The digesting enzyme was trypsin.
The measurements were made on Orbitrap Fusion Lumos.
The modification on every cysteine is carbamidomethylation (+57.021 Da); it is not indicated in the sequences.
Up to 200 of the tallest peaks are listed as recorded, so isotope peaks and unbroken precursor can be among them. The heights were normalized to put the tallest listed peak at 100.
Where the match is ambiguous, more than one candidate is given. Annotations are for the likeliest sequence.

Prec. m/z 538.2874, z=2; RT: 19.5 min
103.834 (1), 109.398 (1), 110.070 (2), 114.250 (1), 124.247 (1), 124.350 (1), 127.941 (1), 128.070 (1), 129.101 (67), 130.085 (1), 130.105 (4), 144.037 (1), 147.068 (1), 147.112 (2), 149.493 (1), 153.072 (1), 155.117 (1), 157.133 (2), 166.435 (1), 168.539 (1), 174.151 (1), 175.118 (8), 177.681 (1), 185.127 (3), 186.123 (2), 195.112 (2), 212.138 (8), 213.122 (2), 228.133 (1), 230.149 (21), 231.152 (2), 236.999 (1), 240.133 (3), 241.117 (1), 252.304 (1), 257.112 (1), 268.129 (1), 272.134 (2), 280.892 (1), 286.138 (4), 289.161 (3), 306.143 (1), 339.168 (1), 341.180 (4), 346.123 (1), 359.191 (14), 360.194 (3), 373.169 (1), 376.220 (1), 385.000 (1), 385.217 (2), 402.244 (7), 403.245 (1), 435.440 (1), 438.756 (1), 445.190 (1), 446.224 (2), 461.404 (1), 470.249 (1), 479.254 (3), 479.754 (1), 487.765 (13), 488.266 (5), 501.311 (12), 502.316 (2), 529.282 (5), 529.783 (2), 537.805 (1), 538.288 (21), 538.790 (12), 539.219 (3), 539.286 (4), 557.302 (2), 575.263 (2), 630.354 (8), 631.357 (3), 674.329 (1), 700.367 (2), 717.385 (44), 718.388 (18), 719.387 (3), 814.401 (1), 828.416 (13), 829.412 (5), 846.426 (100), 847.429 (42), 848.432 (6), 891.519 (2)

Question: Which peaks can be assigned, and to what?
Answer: y1 +R at 175.12 | y2 +N at 289.16 | y3 +L at 402.24 | y4 +V at 501.31 | y5 +E at 630.35 | y6 +S at 717.39 | y7 +E at 846.43 | y8++ +K at 487.77 | b2 +TK at 230.15 | b3 +E at 359.19 | b4 +S at 446.22 | b5 +E at 575.26 | b6 +V at 674.33 | y2-NH3 at 272.13 | y3-NH3 at 385.22 | y7-H2O at 828.42 | y8-NH3++ at 479.25 | b2-H2O at 212.14 | b2-NH3 at 213.12 | b3-H2O at 341.18 | parent-H2O++ at 529.28 | parent++ at 538.29 | int(LN) at 228.13 | int(ESE) at 346.12 | int(ESEV) at 445.19 | b2 iso1 at 231.15 | b3 iso1 at 360.19 | y3 iso1 at 403.25 | y8-NH3++ iso1 at 479.75 | y8++ iso1 at 488.27 | y4 iso1 at 502.32 | parent-H2O++ iso1 at 529.78 | parent++ iso1 at 538.79 | y5 iso1 at 631.36 | y6 iso1 at 718.39 | y6 iso2 at 719.39 | y7-H2O iso1 at 829.41 | y7 iso1 at 847.43 | y7 iso2 at 848.43

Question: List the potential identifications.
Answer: TKESEVLNR (99%)

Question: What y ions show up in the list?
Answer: y1, y2, y3, y4, y5, y6, y7 and y8.

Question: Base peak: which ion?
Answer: m/z 846.426 = y7; the last 7 residues (ESEVLNR), charge 1+.